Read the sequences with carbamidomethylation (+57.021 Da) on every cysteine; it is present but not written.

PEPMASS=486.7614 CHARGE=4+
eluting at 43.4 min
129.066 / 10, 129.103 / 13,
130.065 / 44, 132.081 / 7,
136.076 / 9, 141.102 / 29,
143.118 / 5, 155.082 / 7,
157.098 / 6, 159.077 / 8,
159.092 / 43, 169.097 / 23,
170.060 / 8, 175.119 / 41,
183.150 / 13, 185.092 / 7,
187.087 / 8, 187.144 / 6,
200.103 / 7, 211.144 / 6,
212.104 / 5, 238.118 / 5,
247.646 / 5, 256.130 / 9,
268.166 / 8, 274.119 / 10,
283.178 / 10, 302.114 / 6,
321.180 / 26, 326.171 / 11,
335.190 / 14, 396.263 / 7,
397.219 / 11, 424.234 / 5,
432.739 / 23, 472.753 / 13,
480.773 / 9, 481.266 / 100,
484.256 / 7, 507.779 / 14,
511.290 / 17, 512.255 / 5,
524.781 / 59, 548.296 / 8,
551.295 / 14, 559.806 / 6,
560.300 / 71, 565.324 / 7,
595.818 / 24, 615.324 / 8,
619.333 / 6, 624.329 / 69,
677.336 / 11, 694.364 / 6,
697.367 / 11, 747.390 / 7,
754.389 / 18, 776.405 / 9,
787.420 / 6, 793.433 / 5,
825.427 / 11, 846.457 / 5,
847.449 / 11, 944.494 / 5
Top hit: no reliable match

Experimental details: The sample derives from Homo sapiens. Recorded for this sample: material: lens fiber cells; extract: urea-insoluble fraction; lens region: outer nucleus. Proteins were proteolysed with trypsin. Note that the data were acquired on Q Exactive with HCD fragmentation.